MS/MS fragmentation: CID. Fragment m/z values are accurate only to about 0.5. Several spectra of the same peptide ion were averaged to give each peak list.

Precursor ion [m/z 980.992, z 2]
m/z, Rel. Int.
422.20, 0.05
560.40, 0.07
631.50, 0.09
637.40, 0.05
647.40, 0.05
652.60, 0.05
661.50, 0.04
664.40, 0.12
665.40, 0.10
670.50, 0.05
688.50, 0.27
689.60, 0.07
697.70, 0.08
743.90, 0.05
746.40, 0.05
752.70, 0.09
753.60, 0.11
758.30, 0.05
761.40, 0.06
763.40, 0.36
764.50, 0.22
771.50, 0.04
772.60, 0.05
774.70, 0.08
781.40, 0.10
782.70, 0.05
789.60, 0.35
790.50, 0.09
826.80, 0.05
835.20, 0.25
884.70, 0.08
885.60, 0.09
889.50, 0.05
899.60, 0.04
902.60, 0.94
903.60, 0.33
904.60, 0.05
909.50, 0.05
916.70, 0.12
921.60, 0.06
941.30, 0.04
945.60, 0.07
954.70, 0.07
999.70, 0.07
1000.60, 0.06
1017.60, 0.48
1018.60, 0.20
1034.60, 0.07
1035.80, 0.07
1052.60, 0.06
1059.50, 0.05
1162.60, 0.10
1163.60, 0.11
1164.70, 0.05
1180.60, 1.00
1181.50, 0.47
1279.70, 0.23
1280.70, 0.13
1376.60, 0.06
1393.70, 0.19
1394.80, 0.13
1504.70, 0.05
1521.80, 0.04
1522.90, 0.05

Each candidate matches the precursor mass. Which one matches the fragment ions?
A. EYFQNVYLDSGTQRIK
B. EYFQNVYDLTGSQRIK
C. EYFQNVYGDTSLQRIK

It's B: EYFQNVYDLTGSQRIK. How many b and y ions match? 12 for A, 15 for B and 10 for C.

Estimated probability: 0.99
Assignments: 422.20 = b3-H2O, 631.50 = y5, 664.40 = b5-H2O, 670.50 = y6-H2O, 688.50 = y6, 689.60 = y6 M+1, 697.70 = y12 2+, 761.40 = y13 2+, 763.40 = b6-H2O, 764.50 = b6-H2O M+1, 771.50 = y7-H2O, 781.40 = b6, 789.60 = y7, 790.50 = y7 M+1, 835.20 = y14 2+, 884.70 = y8-H2O, 885.60 = y8-NH3, 902.60 = y8, 903.60 = y8 M+1, 916.70 = y15 2+, 999.70 = y9-H2O, 1017.60 = y9, 1018.60 = y9 M+1, 1059.50 = b8, 1162.60 = y10-H2O, 1163.60 = y10-NH3, 1164.70 = y10-NH3 M+1, 1180.60 = y10, 1181.50 = y10 M+1, 1279.70 = y11, 1280.70 = y11 M+1, 1393.70 = y12, 1394.80 = y12 M+1, 1521.80 = y13, 1522.90 = y13 M+1